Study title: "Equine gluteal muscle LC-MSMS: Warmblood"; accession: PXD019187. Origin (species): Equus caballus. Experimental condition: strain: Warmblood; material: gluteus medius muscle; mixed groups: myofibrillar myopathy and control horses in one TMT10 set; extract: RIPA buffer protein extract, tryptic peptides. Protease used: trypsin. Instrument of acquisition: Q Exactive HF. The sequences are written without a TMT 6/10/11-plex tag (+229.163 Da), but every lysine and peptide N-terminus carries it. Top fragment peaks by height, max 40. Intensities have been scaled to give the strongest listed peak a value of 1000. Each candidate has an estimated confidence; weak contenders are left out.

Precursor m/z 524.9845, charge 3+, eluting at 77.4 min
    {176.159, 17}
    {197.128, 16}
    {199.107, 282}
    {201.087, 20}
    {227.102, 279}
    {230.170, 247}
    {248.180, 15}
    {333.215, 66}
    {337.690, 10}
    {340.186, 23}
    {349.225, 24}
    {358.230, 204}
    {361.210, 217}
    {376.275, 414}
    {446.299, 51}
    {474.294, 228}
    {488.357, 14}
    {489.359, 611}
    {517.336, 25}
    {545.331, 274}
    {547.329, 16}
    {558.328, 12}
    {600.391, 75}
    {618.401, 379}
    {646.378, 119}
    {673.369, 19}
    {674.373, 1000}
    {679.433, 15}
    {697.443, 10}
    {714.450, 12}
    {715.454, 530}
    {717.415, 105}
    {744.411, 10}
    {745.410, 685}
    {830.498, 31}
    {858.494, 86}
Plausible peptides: {"MIAEALPELK": "near certain, 99%"}
Modifications: only the fixed ones; Elemental formula: C66[13C]8H127N13[15N]2O19S; Calculated mass: 1571.9362 Da; Precursor mass error: -2.9 ppm; Explained intensity: 97%; Protein match: Malate dehydrogenase (MDH2, F6TYW4); Organism: Equus caballus; Residues the ladder does not order: none
Peak identities: {"376.28": "y1", "489.36": "y2", "618.40": "y3", "715.45": "y4", "358.23": "y4²⁺", "361.21": "b1", "474.29": "b2", "545.33": "b3", "674.37": "b4", "745.41": "b5", "858.49": "b6", "600.39": "y3-H2O", "697.44": "y4-H2O", "349.23": "y4-H2O²⁺", "333.22": "a1", "446.30": "a2", "517.34": "a3", "646.38": "a4", "717.42": "a5", "830.50": "a6", "199.11": "int. PE-CO", "201.09": "int. AE", "227.10": "int. PE", "340.19": "int. LPE", "230.17": "tag ion"}